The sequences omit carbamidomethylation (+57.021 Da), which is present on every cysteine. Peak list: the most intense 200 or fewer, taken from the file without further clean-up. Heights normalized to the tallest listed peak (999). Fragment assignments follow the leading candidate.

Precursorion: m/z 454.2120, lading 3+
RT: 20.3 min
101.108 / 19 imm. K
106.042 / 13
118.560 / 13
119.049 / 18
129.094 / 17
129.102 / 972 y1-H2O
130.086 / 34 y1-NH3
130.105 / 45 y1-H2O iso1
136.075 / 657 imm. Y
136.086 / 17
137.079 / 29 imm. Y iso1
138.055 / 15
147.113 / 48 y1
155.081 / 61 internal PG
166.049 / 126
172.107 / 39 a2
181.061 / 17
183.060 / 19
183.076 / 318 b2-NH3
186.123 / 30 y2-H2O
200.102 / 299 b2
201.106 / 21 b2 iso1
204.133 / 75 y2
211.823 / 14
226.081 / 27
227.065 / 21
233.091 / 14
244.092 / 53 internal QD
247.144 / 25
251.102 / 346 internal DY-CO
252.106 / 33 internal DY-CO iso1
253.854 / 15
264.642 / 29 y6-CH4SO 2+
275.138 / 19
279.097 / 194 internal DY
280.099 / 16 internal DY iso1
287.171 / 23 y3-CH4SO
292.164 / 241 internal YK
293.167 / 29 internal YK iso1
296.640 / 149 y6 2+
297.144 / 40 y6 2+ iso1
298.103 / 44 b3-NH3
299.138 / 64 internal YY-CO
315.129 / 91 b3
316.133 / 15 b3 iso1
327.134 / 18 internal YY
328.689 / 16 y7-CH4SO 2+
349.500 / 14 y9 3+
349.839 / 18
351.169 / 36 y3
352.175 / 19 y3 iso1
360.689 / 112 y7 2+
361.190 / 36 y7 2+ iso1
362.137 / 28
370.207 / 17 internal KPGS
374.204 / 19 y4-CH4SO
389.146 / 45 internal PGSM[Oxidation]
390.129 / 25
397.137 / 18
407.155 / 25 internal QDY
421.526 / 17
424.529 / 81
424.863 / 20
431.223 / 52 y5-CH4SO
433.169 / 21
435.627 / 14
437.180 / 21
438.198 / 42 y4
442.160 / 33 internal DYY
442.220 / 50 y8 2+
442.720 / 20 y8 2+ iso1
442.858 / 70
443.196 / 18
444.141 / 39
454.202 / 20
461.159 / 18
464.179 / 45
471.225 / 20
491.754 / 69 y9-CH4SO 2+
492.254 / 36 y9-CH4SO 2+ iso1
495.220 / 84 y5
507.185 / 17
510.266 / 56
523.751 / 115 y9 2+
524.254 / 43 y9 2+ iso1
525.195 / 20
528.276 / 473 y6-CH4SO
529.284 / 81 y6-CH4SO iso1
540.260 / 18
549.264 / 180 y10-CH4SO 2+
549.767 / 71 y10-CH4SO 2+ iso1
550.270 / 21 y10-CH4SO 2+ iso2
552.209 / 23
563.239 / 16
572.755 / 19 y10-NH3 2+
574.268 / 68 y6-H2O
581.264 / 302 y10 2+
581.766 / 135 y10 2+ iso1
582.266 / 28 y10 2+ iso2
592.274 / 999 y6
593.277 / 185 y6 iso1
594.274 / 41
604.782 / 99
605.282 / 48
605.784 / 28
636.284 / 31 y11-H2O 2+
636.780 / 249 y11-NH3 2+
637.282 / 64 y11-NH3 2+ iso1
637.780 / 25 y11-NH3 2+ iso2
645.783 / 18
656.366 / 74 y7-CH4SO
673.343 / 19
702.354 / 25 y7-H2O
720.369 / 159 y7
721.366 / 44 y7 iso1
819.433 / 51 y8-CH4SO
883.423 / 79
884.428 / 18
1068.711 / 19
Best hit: AQDYYKPGSM[Oxidation]GK
Confidence: 99%
Chemical formula: C59H89N15O20S
Precursor mass error: +0.9 ppm
Matched intensity: 85%
Protein match: Chlorophyll a-b binding protein, chloroplastic (AXG93_948s1250, A0A176VHT1)
Position in protein: 177-188
Protein's organism: Marchantia polymorpha
Precursor neutral mass: 1359.614 Da
Residues the ladder does not order: A1-Q2

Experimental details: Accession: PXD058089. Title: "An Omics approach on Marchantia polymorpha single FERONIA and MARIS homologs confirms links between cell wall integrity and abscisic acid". The sample was prepared from Marchantia polymorpha. Sample details: run type: fraction series; material: thallus with rhizoids; pooled conditions: Tak-1, Tak-2, Mpfer-1, Mpmri-1; extract: strong cation exchange fractionation; fraction: SCX fraction 7. Digestion: trypsin. These are HCD spectra acquired on Q Exactive Plus.